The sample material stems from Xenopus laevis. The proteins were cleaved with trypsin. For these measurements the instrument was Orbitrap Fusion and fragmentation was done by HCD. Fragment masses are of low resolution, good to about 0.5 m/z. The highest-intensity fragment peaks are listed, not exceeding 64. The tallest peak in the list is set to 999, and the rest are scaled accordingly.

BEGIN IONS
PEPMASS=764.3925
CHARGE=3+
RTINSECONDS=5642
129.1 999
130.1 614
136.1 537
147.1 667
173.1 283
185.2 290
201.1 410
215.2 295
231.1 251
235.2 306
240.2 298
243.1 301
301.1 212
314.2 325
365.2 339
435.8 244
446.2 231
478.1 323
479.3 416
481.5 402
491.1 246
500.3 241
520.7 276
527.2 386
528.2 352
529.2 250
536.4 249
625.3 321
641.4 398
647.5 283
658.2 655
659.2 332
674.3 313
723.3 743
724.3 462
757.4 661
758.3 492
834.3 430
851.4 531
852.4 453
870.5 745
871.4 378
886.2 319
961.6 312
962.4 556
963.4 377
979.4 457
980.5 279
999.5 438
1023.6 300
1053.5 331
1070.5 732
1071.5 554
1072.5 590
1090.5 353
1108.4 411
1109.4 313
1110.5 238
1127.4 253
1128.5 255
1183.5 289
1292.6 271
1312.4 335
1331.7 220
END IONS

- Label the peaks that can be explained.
  * 147.1 = y1 +K
* 365.2 = y3 +FA
* 479.3 = y4 +N
* 240.2 = y4++
* 723.3 = y6 +DE
* 851.4 = y7 +Q
* 979.4 = y8 +Q
* 1108.4 = y9 +E
* 1292.6 = y11 +AL
* 757.4 = b7
* 870.5 = b8 +L
* 435.8 = b8++
* 999.5 = b9 +E
* 500.3 = b9++
* 1070.5 = b10 +A
* 129.1 = y1-H2O
* 871.4 = b8 iso1
* 980.5 = y8 iso1
* 1071.5 = b10 iso1
* 1109.4 = y9 iso1

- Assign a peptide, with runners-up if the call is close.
  KTPMSIVLEALEQQDENFAK [0.99]

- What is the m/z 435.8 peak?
  The identity of the m/z 435.8 peak is b8++: the first 8 residues (KTPMSIVL), charge 2+.

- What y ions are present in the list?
  y1, y3, y4, y6, y7, y8, y9 and y11.